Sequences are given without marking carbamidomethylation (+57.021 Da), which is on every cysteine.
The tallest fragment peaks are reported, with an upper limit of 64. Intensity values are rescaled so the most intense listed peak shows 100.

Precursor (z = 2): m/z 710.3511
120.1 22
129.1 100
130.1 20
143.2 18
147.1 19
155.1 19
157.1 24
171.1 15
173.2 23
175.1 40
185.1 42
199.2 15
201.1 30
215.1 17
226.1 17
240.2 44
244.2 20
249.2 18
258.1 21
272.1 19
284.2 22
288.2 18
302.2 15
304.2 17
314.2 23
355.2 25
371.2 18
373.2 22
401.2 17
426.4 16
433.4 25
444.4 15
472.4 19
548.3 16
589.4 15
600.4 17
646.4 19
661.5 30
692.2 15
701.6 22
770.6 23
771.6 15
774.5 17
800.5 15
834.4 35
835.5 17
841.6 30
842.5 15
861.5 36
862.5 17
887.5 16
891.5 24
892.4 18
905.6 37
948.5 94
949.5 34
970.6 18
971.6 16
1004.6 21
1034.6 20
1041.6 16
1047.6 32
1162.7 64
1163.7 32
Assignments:
y1 +R	175.1
y2 +E	304.2
y3 +E	433.4
y4 +D	548.3
y5 +L	661.5
y6 +L	774.5
y7 +S	861.5
y8 +S	948.5
y9 +V	1047.6
y10 +D	1162.7
b2 +EK	258.1
b3 +D	373.2
b4 +V	472.4
b6 +SS	646.4
b2-H2O	240.2
b3-H2O	355.2
b9-NH3	970.6
prec-H2O++	701.6
y7 isotope	862.5
y8 isotope	949.5
y10 isotope	1163.7
Suggested sequence: EKDVSSLLDEER
Conf.: 0.99
Molecular formula: C58H98N16O25
Bond coverage: 10 of 11
Source protein: Uncharacterized protein (A0A913WWD4)
Organism: Exaiptasia diaphana

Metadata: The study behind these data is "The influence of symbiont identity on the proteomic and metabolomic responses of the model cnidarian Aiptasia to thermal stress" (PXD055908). Sample organism: Exaiptasia diaphana. Conditions of this sample: material: host tissue fraction (symbionts removed). Proteolysis: trypsin. Tandem mass spectra were obtained on Orbitrap Fusion Lumos by means of HCD fragmentation. Expect fragment mass errors of up to 0.5 m/z.